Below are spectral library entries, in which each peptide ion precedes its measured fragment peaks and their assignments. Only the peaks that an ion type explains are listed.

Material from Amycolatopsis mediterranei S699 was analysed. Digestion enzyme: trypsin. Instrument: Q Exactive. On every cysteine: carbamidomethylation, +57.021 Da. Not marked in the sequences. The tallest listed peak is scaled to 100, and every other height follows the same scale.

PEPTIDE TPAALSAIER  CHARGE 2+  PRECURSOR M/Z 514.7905
74.06 20 a1
84.04 13 E-H2O immonium
86.10 100 L/I immonium
102.06 9 E immonium
141.10 19 int PA-CO
157.13 9 int AL-CO
159.08 25 int SA
169.10 27 int PA
171.11 36 a2
173.13 10 int LS-CO
175.12 42 y1
185.13 8 int AL
199.11 40 b2
201.12 11 int LS
240.13 24 int PAA
252.13 12 b3-H2O
270.14 29 b3
341.18 17 b4
417.24 6 y3
464.27 42 y9^2
488.29 14 y4
575.31 69 y5
688.40 58 y6
759.44 69 y7
830.47 78 y8
927.53 9 y9
Assignment confidence: 99%

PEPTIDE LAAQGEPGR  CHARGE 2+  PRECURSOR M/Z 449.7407
70.07 27 P immonium
86.10 97 L/I immonium
101.07 21 Q immonium
102.06 4 E immonium
143.08 5 int AA
157.13 65 a2
175.12 21 y1
185.13 87 b2
200.10 24 int AQ
256.16 14 b3
312.17 16 y3-NH3
313.16 14 y6-H2O^2
322.16 5 y6^2
329.19 58 y3
515.26 100 y5
626.29 20 y6-NH3
643.31 25 y6
714.35 54 y7
785.38 20 y8
Assignment confidence: 99%

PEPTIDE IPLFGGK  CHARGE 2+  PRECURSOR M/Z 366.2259
70.07 45 P immonium
84.08 6 K-NH3 immonium
86.10 100 L/I immonium
120.08 2 F immonium
129.10 8 y1-H2O
130.09 2 y1-NH3
147.11 2 y1
183.15 25 a2
204.13 5 y2
211.14 19 b2
261.16 16 y3
309.68 51 y6^2
358.21 2 int PLF
408.22 36 y4
521.31 26 y5
618.36 28 y6
Assignment confidence: 99%

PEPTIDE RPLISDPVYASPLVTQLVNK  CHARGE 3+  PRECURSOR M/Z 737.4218
183.15 7 int PL-CO
199.18 5 int LI-CO
211.14 19 int PL
227.17 7 int LI
235.11 5 int YA
261.15 8 y2
310.21 18 int PLV
343.20 6 y3-NH3
390.22 8 b7^2
473.31 5 y4
506.31 22 y9^2
521.29 20 b9^2
556.81 5 b10^2
601.36 6 y5
682.39 62 b6
702.41 25 y6
779.42 7 b7
801.49 29 y7
878.51 100 b8
914.56 7 y8
1011.62 57 y9
1041.56 19 b9
1098.64 18 y10
1112.60 8 b10
1169.68 7 y11
1171.63 7 a11
1181.61 5 b11-H2O
1199.63 20 b11
Assignment confidence: 99%